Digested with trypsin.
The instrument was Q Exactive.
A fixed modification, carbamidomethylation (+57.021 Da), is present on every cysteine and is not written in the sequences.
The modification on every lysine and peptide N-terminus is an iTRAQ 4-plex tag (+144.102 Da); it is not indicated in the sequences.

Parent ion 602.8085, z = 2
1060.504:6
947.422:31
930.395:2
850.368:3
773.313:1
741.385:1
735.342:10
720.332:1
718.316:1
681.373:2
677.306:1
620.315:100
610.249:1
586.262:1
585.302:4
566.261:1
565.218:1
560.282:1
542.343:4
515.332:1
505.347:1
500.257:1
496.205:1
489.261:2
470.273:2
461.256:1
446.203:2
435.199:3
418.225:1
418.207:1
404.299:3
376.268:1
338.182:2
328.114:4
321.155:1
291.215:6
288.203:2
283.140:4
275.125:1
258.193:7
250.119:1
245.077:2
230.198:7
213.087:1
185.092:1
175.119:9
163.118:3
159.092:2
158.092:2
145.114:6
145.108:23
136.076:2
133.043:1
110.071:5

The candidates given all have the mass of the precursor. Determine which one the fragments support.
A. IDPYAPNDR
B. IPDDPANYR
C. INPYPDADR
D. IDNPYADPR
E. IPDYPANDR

Option B, IPDDPANYR.

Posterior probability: 0.99
Fragment assignments: 175.12 [y1], 338.18 [y2], 620.32 [y5], 735.34 [y6], 850.37 [y7], 947.42 [y8], 258.19 [b1], 470.27 [b3], 585.30 [b4], 158.09 [y1-17], 321.16 [y2-17], 435.20 [y3-17], 718.32 [y6-17], 930.40 [y8-17], 230.20 [a1], 185.09 [int(PD-28)], 213.09 [int(PD)], 283.14 [int(PAN)], 328.11 [int(PDD)], 446.20 [int(PANY)], 496.21 [int(PDDPA)], 610.25 [int(PDDPAN)], 136.08 [imm Y], 145.11 [tag ion]